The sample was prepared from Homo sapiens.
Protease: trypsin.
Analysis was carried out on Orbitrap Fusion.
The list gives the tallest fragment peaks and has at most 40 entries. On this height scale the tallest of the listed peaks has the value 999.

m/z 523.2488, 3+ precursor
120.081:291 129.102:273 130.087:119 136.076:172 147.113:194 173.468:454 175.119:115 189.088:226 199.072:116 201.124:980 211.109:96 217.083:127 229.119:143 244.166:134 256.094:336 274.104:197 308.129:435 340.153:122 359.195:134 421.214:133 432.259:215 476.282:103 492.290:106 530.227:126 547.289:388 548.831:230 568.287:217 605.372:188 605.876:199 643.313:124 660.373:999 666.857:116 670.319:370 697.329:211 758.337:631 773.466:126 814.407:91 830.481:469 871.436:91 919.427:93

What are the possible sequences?
#1 DIEREDIEFIC(cm)K (almost certain, 99%)

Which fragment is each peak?
* 120.081 = imm(F)
* 129.102 = y(1)-18
* 130.087 = y(1)-17
* 147.113 = y(1)
* 201.124 = a(2)
* 211.109 = y(3)^2+
* 229.119 = b(2)
* 308.129 = y(2)
* 340.153 = b(3)-18
* 421.214 = y(3)
* 530.227 = internal ERED
* 568.287 = y(4)
* 643.313 = b(5)
* 670.319 = y(10)^2+
* 697.329 = y(5)
* 758.337 = b(6)

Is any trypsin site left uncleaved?
Yes, 1: after R4.

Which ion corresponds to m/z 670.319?
The ion y(10)^2+ accounts for m/z 670.319: the last 10 residues (EREDIEFICK), charge 2+.

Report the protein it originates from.
T-complex protein 1 subunit delta (CCT4, P50991), residues 327 to 338.